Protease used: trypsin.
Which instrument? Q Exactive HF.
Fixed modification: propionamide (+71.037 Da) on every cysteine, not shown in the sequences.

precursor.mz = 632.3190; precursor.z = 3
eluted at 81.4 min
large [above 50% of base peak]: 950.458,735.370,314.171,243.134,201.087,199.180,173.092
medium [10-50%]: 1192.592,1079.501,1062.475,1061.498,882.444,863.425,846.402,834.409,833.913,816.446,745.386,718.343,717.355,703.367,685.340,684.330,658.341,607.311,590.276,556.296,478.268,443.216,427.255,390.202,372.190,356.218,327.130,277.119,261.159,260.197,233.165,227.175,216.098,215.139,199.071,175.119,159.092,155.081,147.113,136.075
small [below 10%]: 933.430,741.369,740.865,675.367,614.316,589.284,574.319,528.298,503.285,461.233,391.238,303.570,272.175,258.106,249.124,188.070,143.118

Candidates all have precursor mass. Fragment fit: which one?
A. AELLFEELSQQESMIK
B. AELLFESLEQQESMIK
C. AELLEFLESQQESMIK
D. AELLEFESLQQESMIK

Result: C, AELLEFLESQQESMIK.

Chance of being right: 0.99
Labelled peaks:
y1: 147.113
a2: 173.092
int(LL-CO): 199.180
b2: 201.087
int(EL-CO): 215.139
int(SQ): 216.098
int(LL): 227.175
int(FL-CO): 233.165
int(EL): 243.134
int(EF-CO): 249.124
int(QE): 258.106
y2: 260.197
int(FL): 261.159
int(EF): 277.119
b3: 314.171
int(ELL): 356.218
int(LEF-H2O): 372.190
int(LEF): 390.202
y3: 391.238
b4: 427.255
y4: 478.268
int(LLEF): 503.285
a5: 528.298
b5: 556.296
y5: 607.311
a6: 675.367
b6: 703.367
y6-H2O: 717.355
y6-NH3: 718.343
y6: 735.370
b7: 816.446
y7-NH3: 846.402
y7: 863.425
y8-NH3: 933.430
y8: 950.458
y9-H2O: 1061.498
y9-NH3: 1062.475
y9: 1079.501
y10: 1192.592